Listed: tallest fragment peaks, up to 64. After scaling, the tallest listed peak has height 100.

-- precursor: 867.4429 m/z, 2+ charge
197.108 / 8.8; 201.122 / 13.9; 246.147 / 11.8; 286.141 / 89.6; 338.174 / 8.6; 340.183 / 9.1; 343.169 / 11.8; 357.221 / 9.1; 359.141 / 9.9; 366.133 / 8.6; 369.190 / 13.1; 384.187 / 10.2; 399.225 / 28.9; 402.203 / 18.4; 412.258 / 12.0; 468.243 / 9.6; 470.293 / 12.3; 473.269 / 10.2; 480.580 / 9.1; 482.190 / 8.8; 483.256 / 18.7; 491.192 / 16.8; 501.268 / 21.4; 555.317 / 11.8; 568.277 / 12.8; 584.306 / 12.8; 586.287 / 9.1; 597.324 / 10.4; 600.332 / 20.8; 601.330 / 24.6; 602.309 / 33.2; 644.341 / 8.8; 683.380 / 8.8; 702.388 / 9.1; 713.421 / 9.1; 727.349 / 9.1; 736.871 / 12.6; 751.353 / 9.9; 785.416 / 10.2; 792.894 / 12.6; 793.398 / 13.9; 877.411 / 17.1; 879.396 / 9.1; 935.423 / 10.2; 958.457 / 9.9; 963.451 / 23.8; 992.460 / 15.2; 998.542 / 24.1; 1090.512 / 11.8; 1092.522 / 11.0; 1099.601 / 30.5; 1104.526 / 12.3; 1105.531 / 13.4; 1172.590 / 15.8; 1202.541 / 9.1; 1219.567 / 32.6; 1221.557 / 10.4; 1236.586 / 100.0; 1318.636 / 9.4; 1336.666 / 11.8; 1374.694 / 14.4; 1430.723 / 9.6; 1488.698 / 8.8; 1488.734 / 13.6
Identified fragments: y2 at 246.147 | b3 at 286.141 | b4 at 399.225 | int. TM[Oxidation]QN at 491.192 | b6 at 555.317 | b15-NH3^2 at 792.894 | b15-NH3^2 M+1 at 793.398 | b10 at 998.542 | y9 at 1092.522 | b11 at 1099.601 | y11-CH4SO at 1172.590 | y11-NH3 at 1219.567 | y11 at 1236.586 | y12-NH3 at 1318.636 | b13 at 1374.694 | y13-H2O at 1430.723 | b14 at 1488.734
Peptide: DGLLVGSEKVTM[Oxidation]QNLN
Match confidence: 99%
Formula: C72H124N20O27S; Precursor error: +2.7 ppm; Cleavages seen: 9 of 15; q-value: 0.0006

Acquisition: The study profiles minor glycan signatures in recombinant adeno-associated virus preparations across serotypes using lectin microarrays and LC-MS/MS glycoproteomics. Runs compare Urtica dioica lectin (UDA) single-step protein-level enrichment with UDA protein/glycopeptide dual enrichment around Asp-N digestion, on vectors of different serotypes including empty capsids. Experimental condition: organism: adeno-associated virus (recombinant vector); strain: AAV serotype 5; material: purified recombinant AAV vector preparation. The proteins were cleaved with Asp-N. The instrument was timsTOF fleX MALDI-2.